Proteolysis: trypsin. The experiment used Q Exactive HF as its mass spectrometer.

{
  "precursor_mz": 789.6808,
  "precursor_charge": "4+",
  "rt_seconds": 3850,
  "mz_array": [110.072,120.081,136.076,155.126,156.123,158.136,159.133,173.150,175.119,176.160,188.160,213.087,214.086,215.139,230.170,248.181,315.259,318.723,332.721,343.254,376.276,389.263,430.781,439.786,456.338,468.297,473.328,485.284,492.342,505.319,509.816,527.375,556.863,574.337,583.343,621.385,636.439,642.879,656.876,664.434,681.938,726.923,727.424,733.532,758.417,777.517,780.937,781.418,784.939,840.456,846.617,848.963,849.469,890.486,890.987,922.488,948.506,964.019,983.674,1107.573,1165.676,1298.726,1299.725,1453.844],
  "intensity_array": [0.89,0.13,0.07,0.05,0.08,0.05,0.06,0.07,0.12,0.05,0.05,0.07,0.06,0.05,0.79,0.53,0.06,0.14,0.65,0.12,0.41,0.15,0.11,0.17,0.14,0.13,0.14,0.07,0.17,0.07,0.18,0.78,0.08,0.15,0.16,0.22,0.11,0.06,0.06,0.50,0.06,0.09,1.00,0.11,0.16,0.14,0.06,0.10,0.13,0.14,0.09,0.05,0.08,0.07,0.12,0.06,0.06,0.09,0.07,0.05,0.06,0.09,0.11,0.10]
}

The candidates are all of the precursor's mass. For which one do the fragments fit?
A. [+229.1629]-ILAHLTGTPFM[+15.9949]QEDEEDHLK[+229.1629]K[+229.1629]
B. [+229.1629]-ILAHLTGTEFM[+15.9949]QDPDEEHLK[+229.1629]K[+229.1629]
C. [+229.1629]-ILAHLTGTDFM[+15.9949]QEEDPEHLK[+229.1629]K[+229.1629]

B, namely [+229.1629]-ILAHLTGTEFM[+15.9949]QDPDEEHLK[+229.1629]K[+229.1629].

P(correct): 0.99
Ions assigned:
110.072	imm H
120.081	imm F
213.087	DP internal
215.139	LT internal
230.170	cleaved tag
315.259	a1
332.721	b4++
343.254	b1
376.276	y1
389.263	b5++
430.781	b6-H2O++
439.786	b6++
456.338	b2
468.297	b7++
485.284	y8+++
492.342	y4++
509.816	b8-H2O++
527.375	b3
556.863	y5++
574.337	b9-H2O++
583.343	b9++
621.385	y6++
636.439	a4
656.876	b10++
664.434	b4
727.424	y8++
733.532	y2
777.517	b5
784.939	y9++
840.456	y10-NH3++
846.617	y3
848.963	y10++
849.469	y10++ isotope
890.486	y11-CH4SO++
890.987	y11-CH4SO++ isotope
922.488	y11++
983.674	y4
1165.676	b9
1453.844	y8